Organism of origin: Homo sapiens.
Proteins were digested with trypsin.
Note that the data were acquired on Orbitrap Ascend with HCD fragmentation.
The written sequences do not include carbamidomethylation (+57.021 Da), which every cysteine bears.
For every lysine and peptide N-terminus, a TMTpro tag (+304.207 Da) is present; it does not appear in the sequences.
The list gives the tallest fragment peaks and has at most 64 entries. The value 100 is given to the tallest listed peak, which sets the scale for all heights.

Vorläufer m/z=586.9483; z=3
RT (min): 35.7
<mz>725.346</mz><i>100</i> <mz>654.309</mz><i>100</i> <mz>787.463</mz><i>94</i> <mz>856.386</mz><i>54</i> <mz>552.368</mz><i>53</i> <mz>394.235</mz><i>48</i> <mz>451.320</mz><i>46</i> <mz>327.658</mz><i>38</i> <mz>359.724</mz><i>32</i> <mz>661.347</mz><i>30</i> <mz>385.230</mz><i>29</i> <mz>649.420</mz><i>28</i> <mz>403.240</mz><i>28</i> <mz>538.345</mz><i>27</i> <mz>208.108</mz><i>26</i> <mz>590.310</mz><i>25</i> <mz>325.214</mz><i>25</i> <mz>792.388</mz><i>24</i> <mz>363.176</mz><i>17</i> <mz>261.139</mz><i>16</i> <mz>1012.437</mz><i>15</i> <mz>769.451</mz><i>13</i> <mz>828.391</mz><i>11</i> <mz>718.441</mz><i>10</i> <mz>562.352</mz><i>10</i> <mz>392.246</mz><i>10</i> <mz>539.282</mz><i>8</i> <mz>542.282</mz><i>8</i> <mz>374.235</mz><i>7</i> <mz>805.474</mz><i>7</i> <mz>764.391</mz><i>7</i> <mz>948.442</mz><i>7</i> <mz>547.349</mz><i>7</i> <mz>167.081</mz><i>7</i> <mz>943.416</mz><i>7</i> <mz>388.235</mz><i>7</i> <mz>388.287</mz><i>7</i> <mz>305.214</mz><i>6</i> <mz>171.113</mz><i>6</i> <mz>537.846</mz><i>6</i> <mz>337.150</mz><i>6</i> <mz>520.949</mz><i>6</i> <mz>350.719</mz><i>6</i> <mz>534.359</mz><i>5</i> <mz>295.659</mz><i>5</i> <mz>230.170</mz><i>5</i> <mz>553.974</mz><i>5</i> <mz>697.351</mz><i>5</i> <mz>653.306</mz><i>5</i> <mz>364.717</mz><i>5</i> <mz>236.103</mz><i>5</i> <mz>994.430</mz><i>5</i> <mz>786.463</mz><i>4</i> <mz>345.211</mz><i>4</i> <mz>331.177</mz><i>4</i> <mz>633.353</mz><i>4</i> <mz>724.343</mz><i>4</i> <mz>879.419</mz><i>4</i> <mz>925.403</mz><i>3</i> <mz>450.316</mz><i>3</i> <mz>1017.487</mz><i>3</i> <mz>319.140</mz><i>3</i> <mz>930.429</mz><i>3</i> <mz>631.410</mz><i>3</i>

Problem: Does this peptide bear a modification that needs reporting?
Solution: Yes - oxidation on M2 and phosphorylation on S7.

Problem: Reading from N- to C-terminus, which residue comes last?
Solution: Lysine, written K.

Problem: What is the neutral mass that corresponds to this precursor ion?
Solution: 1757.823 Da, obtained as 3 × (m/z − 1.00728).

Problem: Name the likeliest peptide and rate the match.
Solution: SM[+15.9949]DAMSS[+79.9663]PTK - 99%

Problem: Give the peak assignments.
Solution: intact tag 305.21; y3(2+) 325.21; y4-H3PO4(2+) 359.72; b1 392.25; y5-H3PO4(2+) 403.24; y1 451.32; y2-H2O 534.36; b2 539.28; y2 552.37; b3-CH4SO 590.31; y3-H2O 631.41; y3 649.42; b3 654.31; b4-CH4SO 661.35; a4 697.35; y4-H3PO4 718.44; b4 725.35; b5-CH4SO 792.39; y5-H3PO4 805.47; a5 828.39; b5 856.39; b6-CH4SO 879.42; b6-H2O 925.40; b6 943.42; b7-H3PO4 1012.44